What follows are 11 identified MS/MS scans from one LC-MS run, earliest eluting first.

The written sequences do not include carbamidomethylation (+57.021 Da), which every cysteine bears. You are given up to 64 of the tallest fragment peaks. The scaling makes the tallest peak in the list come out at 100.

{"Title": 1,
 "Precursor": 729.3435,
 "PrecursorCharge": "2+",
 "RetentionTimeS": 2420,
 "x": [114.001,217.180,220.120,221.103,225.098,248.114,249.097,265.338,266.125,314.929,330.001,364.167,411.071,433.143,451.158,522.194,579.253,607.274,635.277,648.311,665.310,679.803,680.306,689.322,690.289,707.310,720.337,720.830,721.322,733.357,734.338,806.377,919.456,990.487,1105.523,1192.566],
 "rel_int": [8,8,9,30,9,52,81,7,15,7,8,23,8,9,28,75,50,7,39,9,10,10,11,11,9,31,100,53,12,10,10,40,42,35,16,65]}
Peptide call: QHSDALVQSQGCK [99%]
Calculated monoisotopic mass: 1456.6729 Da
Error: -0.3 ppm
Species: Escherichia coli
Order not shown by the fragments: S9-Q10, G11-K13
Peak annotations:
- y3 +GCK, 364.17
- y5 +SQ, 579.25
- y6 +Q, 707.31
- y7 +V, 806.38
- y8 +L, 919.46
- y9 +A, 990.49
- y10 +D, 1105.52
- y11 +S, 1192.57
- y12^2 +H, 665.31
- b2 +QH, 266.13
- y6-17, 690.29
- b2-18, 248.11
- b2-17, 249.10
- b4-17, 451.16
- b5-17, 522.19
- b6-17, 635.28
- b7-18, 733.36
- b7-17, 734.34
- parent-18^2, 720.34
- parent-17^2, 720.83
- int(HS), 225.10

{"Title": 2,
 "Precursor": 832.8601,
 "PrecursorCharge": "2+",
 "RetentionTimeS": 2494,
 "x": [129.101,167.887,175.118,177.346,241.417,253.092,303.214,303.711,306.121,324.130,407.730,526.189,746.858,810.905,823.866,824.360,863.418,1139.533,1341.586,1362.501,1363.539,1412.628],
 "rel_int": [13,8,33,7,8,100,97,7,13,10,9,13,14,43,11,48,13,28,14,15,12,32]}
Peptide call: HDASDFETNTEDKR [90%]
Calculated monoisotopic mass: 1663.7074 Da
Error: -1.1 ppm
Species: Escherichia coli
Order not shown by the fragments: H1-D2, S4-D5, F6-E7, T8-D12
Peak annotations:
- y1 +R, 175.12
- y2 +K, 303.21
- y7, 863.42
- y9 +FE, 1139.53
- y11 +SD, 1341.59
- y12 +A, 1412.63
- b2 +HD, 253.09
- b3 +A, 324.13
- b5 +SD, 526.19
- b12, 1362.50
- b3-18, 306.12

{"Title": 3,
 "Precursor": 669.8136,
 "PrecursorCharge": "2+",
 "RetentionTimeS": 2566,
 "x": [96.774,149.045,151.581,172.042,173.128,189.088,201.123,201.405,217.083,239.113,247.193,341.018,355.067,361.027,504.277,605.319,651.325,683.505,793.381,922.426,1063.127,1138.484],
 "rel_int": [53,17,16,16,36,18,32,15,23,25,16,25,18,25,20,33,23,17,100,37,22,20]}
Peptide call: ISSEEGMTTQQK [90%]
Calculated monoisotopic mass: 1337.6133 Da
Error: -0.5 ppm
Species: Escherichia coli
Order not shown by the fragments: I1-S2, S3-E4, G6-M7, T9-K12
Peak annotations:
- y4, 504.28
- y5 +T, 605.32
- y7 +GM, 793.38
- y8 +E, 922.43
- y10 +SE, 1138.48
- b2 +IS, 201.12
- a2, 173.13
- int(SE-28), 189.09
- int(SE), 217.08

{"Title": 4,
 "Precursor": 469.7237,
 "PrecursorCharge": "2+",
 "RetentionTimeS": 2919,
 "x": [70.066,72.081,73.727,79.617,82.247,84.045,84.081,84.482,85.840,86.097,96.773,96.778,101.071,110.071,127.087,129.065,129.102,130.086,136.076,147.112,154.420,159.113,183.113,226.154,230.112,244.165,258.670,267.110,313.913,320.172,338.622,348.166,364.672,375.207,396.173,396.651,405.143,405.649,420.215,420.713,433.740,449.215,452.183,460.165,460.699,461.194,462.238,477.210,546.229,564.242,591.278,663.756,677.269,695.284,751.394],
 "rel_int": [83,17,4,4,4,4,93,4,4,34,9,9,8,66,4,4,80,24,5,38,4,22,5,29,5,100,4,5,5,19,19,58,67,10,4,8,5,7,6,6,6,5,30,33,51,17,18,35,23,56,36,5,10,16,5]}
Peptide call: (-17.03)-QVHESMPK [99%]
Calculated monoisotopic mass: 937.4328 Da
Error: +0.1 ppm
Species: Escherichia coli
Order not shown by the fragments: Q1-V2
Peak annotations:
- y1 +K, 147.11
- y2 +P, 244.17
- y3 +M, 375.21
- y4 +S, 462.24
- y5 +E, 591.28
- y6^2 +H, 364.67
- b3 +(-17.03)-QVH, 348.17
- b4 +E, 477.21
- b5 +S, 564.24
- b6 +M, 695.28
- y1-18, 129.10
- y1-17, 130.09
- y2-18, 226.15
- b5-18, 546.23
- b6-18, 677.27
- a1, 84.05
- a2, 183.11
- a3, 320.17
- a4, 449.22
- int(HE), 267.11
- imm(P), 70.07
- imm(V), 72.08
- imm(K-17), 84.08
- imm(Q), 101.07
- imm(H), 110.07

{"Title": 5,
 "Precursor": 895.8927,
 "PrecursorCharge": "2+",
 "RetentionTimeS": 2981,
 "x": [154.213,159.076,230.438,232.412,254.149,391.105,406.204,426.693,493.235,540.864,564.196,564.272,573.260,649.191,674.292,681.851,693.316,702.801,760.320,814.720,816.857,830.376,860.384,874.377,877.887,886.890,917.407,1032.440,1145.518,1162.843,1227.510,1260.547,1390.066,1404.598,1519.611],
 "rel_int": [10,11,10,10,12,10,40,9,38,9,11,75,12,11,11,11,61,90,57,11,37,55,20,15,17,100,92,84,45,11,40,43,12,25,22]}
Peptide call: ASIDGSDLDSHEASSGSR [99%]
Calculated monoisotopic mass: 1789.7715 Da
Error: -0.3 ppm
Species: Escherichia coli
Order not shown by the fragments: S15-R18
Peak annotations:
- y4, 406.20
- y5 +S, 493.24
- y6 +A, 564.27
- y7 +E, 693.32
- y8 +H, 830.38
- y9 +S, 917.41
- y10 +D, 1032.44
- y11 +L, 1145.52
- y11^2, 573.26
- y12 +D, 1260.55
- y13^2 +S, 674.29
- y14 +G, 1404.60
- y14^2, 702.80
- y15 +D, 1519.61
- y15^2, 760.32
- y16^2 +I, 816.86
- y17^2 +S, 860.38
- b2 +AS, 159.08
- b9, 874.38
- b12 +SHE, 1227.51
- b3-18, 254.15
- parent-18^2, 886.89

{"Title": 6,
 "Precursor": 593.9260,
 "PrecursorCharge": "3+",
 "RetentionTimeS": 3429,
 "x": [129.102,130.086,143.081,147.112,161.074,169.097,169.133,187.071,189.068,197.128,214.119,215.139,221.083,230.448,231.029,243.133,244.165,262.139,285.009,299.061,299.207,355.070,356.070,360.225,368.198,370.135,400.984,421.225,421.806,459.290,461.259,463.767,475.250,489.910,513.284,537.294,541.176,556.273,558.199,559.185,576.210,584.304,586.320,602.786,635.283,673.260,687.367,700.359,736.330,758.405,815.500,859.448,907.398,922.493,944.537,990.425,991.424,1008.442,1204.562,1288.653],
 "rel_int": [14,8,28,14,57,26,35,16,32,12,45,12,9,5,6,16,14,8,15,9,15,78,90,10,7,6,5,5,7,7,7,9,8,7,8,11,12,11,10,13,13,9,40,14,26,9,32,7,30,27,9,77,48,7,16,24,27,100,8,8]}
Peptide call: GMGESNPVTGNTCDNVK [99%]
Calculated monoisotopic mass: 1778.7563 Da
Error: -0.1 ppm
Species: Escherichia coli
Order not shown by the fragments: G1-M2, G3-N6, G10-N11, N15-V16
Peak annotations:
- y1 +K, 147.11
- y3 +NV, 360.23
- y4 +D, 475.25
- y5 +C, 635.28
- y6 +T, 736.33
- y8 +GN, 907.40
- y9 +T, 1008.44
- y11 +PV, 1204.56
- y11^2, 602.79
- b2 +GM, 189.07
- b6, 576.21
- b7 +P, 673.26
- y1-18, 129.10
- y1-17, 130.09
- y9-18, 990.43
- y9-17, 991.42
- b6-18, 558.20
- b6-17, 559.19
- a2, 161.07
Probable co-eluting peptide: AAALTATPQVDK [z=2] - b2 143.08, b3 214.12, y2 262.14, y5 586.32, y6 687.37, y7 758.41, y8 859.45

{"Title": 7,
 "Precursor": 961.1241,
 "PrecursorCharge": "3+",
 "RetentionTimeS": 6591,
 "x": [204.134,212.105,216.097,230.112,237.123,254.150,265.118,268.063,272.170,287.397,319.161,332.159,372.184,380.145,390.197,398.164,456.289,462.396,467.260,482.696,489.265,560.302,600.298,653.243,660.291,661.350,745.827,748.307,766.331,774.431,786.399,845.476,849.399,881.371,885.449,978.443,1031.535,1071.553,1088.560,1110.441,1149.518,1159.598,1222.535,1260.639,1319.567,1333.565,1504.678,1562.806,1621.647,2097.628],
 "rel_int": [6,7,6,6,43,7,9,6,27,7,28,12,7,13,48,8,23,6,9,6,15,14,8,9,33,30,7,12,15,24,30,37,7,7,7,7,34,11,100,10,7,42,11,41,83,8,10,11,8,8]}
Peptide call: QKGAVPYAYTANLGQPDEEDYDAIPR [90%]
Calculated monoisotopic mass: 2880.3566 Da
Error: -2.1 ppm
Species: Escherichia coli
Order not shown by the fragments: Q1-L13, G14-Q15, D17-E18, D20-D22, A23-I24, P25-R26
Peak annotations:
- y2 +PR, 272.17
- y4 +AI, 456.29
- y7 +DYD, 849.40
- y8 +E, 978.44
- y10 +DE, 1222.54
- y11 +P, 1319.57
- y11^2, 660.29
- y13 +GQ, 1504.68
- b15, 1562.81
- b5-17, 467.26
- int(PYA), 332.16
- int(GQPD), 398.16

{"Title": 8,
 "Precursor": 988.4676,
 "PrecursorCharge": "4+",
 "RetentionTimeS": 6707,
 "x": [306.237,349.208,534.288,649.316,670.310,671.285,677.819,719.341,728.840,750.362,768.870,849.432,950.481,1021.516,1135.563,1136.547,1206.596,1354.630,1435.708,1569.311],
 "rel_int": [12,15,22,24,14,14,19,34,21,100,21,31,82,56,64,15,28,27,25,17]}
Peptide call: ITGGDNDGKYYAVTVANDGTVTMATGATANATVTDANTTK [90%]
Calculated monoisotopic mass: 3949.8487 Da
Error: -1.9 ppm
Species: Escherichia coli
Order not shown by the fragments: I1-V13, T14-T25, G26-T28, A36-N37, T38-K40
Peak annotations:
- y3 +TTK, 349.21
- y5 +AN, 534.29
- y6 +D, 649.32
- y7 +T, 750.36
- y8 +V, 849.43
- y9 +T, 950.48
- y10 +A, 1021.52
- y11 +N, 1135.56
- y12 +A, 1206.60
- y15 +GAT, 1435.71
- b13, 1354.63
- b13^2, 677.82
- b14-18^2, 719.34

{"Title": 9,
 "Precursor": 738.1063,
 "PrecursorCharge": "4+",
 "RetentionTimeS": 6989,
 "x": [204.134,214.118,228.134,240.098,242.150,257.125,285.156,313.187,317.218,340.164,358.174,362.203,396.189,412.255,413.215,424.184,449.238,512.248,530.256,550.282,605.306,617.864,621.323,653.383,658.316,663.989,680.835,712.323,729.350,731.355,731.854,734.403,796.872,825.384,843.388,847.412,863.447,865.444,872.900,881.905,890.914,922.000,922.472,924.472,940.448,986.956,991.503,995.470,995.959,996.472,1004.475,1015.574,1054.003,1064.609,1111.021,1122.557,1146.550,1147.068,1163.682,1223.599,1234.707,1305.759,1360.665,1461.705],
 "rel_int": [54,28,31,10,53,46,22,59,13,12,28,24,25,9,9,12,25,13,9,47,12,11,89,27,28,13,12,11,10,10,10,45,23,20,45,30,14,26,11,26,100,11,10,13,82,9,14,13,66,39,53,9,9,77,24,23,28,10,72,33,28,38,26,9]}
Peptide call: NAATTAQAGGVQVSTMTHTMQEIATSSQK [99%]
Calculated monoisotopic mass: 2948.3968 Da
Error: -0.2 ppm
Species: Escherichia coli
Order not shown by the fragments: N1-A3, T5-A6, S27-K29
Peak annotations:
- y3 +SQK, 362.20
- y4 +S, 449.24
- y5 +T, 550.28
- y6 +A, 621.32
- y7 +I, 734.40
- y8 +E, 863.45
- y9 +Q, 991.50
- y10 +M, 1122.56
- y11 +T, 1223.60
- y12 +H, 1360.67
- y12^2, 680.84
- y13 +T, 1461.71
- y13^2, 731.36
- y14^2 +M, 796.87
- y15^2 +T, 847.41
- y16^2 +S, 890.91
- y17^2 +V, 940.45
- y18^2 +Q, 1004.48
- y19^2 +V, 1054.00
- y21^2 +GG, 1111.02
- y22^2 +A, 1146.55
- b3 +NAA, 257.13
- b4 +T, 358.17
- b6 +TA, 530.26
- b7 +Q, 658.32
- b8 +A, 729.35
- b10 +GG, 843.39
- y16-18^2, 881.91
- y18-18^2, 995.47
- y18-17^2, 995.96
- b3-17, 240.10
- b4-18, 340.16
- b6-18, 512.25
- b8-17, 712.32
- b10-18, 825.38
- int(GGV), 214.12
- int(VQ), 228.13
- int(GVQ), 285.16
- y13^2 13C, 731.85

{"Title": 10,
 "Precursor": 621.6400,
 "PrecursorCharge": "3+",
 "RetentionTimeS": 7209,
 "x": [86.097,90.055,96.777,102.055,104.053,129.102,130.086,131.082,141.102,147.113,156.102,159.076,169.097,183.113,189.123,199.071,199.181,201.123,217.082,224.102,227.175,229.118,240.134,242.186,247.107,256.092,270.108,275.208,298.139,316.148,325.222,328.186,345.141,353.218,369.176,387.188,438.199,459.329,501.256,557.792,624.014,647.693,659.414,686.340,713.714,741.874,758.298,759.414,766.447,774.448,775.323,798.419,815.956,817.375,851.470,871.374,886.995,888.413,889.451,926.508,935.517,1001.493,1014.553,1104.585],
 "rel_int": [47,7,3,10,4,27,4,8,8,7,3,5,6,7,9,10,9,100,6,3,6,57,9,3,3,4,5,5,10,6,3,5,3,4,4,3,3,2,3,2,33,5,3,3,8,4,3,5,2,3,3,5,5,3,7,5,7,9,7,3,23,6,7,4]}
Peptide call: LLNSEEMALLDSAASEVA [90%]
Calculated monoisotopic mass: 1861.8979 Da
Error: +0.1 ppm
Species: Escherichia coli
Order not shown by the fragments: N3-E6, L10-E16
Peak annotations:
- y1 +A, 90.06
- y2 +V, 189.12
- b2 +LL, 227.18
- b6, 686.34
- b7 +M, 817.38
- b8 +A, 888.41
- b9 +L, 1001.49
- y4-18, 387.19
- a2, 199.18
- imm(L/I), 86.10
- imm(E), 102.06
- imm(M), 104.05

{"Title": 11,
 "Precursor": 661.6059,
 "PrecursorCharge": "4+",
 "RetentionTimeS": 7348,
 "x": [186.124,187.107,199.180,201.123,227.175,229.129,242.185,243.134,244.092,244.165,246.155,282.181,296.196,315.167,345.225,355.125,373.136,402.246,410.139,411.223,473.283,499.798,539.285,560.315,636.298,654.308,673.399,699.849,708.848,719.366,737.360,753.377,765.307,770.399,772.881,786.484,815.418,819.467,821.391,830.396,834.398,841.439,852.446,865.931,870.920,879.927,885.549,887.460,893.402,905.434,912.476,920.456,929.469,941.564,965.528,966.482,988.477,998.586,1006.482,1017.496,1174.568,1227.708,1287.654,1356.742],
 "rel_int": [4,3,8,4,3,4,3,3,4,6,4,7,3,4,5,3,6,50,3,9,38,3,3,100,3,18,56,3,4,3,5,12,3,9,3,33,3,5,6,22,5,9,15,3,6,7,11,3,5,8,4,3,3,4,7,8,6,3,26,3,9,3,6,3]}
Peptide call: IKGFSGEDATPALEGADVVLISAGVAR [99%]
Calculated monoisotopic mass: 2642.3915 Da
Error: +1.1 ppm
Species: Escherichia coli
Order not shown by the fragments: I1-K2, G3-E7, P11-A12, A26-R27
Peak annotations:
- y2 +AR, 246.16
- y3 +V, 345.23
- y4 +G, 402.25
- y5 +A, 473.28
- y6 +S, 560.32
- y7 +I, 673.40
- y8 +L, 786.48
- y9 +V, 885.55
- y13, 1227.71
- y14 +E, 1356.74
- y17^2 +PAL, 819.47
- b2 +IK, 242.19
- b7, 719.37
- b8 +D, 834.40
- b9 +A, 905.43
- b10 +T, 1006.48
- b12 +PA, 1174.57
- b13 +L, 1287.65
- b14^2 +E, 708.85
- b15^2 +G, 737.36
- b16^2 +A, 772.88
- b17^2 +D, 830.40
- b18^2 +V, 879.93
- b19^2 +V, 929.47
- y2-17, 229.13
- b3-17, 282.18
- b10-18, 988.48
- b14-18^2, 699.85
- b17-18^2, 821.39
- b18-18^2, 870.92
- b19-18^2, 920.46
- int(KG), 186.12
- int(LI-28), 199.18
- int(IS), 201.12
- int(LI), 227.18
- int(LE), 243.13
- int(GAD), 244.09
- int(SAGV), 315.17
- int(GEDA), 373.14
- int(PALE), 411.22
- int(PALEGA), 539.29

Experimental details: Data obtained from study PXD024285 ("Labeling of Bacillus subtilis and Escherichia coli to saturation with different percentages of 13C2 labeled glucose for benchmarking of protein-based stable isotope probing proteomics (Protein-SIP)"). Species in the dataset: Escherichia coli and Bacillus subtilis subsp. subtilis 6051-HGW. Benchmark for protein-based stable isotope probing: Escherichia coli and Bacillus subtilis pure cultures were grown to saturation labeling with glucose in which 0 to 10% was replaced by single-carbon labeled 13C2 glucose (eight levels, triplicate cultures). Proteomes were measured to test algorithms estimating 13C content of peptides. Cell pellets lysed in SDS/DTT buffer at 95 °C, FASP tryptic digestion; 400-800 ng peptides on C18 precolumn and 50 cm PepMap C18 column, 140 min gradient, Q Exactive Plus, MS1 resolution 70,000, data-dependent MS/MS. Sample conditions: strain: K12; material: cells; medium: M9 minimal medium with glucose; treatment: glucose-2-13C labeling; dose: 0% 13C2 glucose (natural abundance). The protease used was trypsin. MS/MS on Q Exactive Plus, fragmentation by HCD.